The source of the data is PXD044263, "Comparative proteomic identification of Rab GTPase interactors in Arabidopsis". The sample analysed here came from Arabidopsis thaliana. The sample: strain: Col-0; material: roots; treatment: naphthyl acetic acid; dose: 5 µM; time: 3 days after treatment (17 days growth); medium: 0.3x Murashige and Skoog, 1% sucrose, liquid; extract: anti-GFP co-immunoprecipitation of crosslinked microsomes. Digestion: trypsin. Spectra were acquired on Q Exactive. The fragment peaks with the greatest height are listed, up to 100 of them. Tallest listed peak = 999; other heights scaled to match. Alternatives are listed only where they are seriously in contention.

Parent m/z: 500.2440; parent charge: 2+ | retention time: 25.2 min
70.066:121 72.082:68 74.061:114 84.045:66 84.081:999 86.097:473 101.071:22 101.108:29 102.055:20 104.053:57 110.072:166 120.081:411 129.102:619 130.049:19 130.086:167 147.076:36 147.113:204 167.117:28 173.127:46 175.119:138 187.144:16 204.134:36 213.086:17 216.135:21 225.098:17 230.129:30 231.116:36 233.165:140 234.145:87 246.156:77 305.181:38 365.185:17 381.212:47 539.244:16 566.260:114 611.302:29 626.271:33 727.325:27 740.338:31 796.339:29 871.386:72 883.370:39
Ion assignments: y1 +K = 147.113 | y2 +S = 234.145 | y3 +F = 381.212 | y5 +TE = 611.302 | y6 +E = 740.338 | y7 +M = 871.386 | y1-H2O = 129.102 | y1-NH3 = 130.086 | y2-H2O = 216.135 | a1 = 101.108 | imm(T) = 74.061 | imm(E-H2O) = 84.045 | imm(K-NH3) = 84.081 | imm(E) = 102.055 | imm(M) = 104.053 | imm(F) = 120.081
Top candidate: KMETEFSK
Probability correct: 99%
Could also be: none found
Modified residues: none
Elemental formula: C43H70N10O15S
Theoretical neutral mass: 998.4743 Da
Mass error: -0.8 ppm
Intensity explained: 62%
Bond coverage: 6 of 7
Observed mass: 998.473 Da
Stretches of unproven order: T4-E5